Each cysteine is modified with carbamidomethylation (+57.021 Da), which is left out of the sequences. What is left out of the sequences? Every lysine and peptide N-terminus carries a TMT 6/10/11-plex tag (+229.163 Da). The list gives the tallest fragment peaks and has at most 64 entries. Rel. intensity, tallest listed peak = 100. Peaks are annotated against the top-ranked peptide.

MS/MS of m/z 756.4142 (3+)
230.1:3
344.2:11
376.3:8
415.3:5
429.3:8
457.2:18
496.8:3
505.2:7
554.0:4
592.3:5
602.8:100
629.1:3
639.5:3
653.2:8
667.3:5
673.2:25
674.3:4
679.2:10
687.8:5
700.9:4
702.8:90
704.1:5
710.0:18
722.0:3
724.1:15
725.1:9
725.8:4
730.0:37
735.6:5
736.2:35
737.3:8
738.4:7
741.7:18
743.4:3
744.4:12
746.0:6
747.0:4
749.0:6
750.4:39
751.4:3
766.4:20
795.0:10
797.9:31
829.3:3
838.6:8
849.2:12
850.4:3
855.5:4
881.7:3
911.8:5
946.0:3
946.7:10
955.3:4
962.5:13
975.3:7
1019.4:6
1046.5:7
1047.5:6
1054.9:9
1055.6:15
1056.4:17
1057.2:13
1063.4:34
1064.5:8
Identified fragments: 376.3 = y1, 505.2 = y2, 592.3 = y3, 679.2 = y4, 736.2 = y5, 849.2 = y6, 1063.4 = y8, 797.9 = y12(2+), 855.5 = y13(2+), 911.8 = y14(2+), 344.2 = b1, 673.2 = b4, 829.3 = b5, 602.8 = b8(2+), 653.2 = b9(2+), 710.0 = b10(2+), 766.4 = b11(2+), 795.0 = b12(2+), 838.6 = b13(2+), 881.7 = b14(2+), 946.7 = b15(2+), 975.3 = b6-NH3, 962.5 = y7 or y15(2+), 750.4 = p-H2O(3+), 674.3 = b4 13C, 737.3 = y5 13C, 850.4 = y6 13C, 1064.5 = y8 13C
Putative peptide: NTLDRYPDTLLGSSEK (near certain)
Molecular formula: C93[13C]8H165N23[15N]2O33 | Error: -0.1 ppm | Matched intensity: 55% | Bond coverage: 13 of 15 | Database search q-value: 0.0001 | Neutral mass: 2266.221 Da | Residues whose order the peaks leave open: Y6-D8

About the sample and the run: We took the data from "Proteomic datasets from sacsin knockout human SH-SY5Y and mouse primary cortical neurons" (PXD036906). The origin of the sample is Mus musculus. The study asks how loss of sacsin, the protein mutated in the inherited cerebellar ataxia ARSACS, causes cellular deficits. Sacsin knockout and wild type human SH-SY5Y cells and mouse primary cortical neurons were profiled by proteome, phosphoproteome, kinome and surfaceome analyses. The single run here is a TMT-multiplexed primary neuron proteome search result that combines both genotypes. Digestion: trypsin. The peptide ions were fragmented by CID. Fragments were measured at unit resolution, so match them within 0.5 m/z.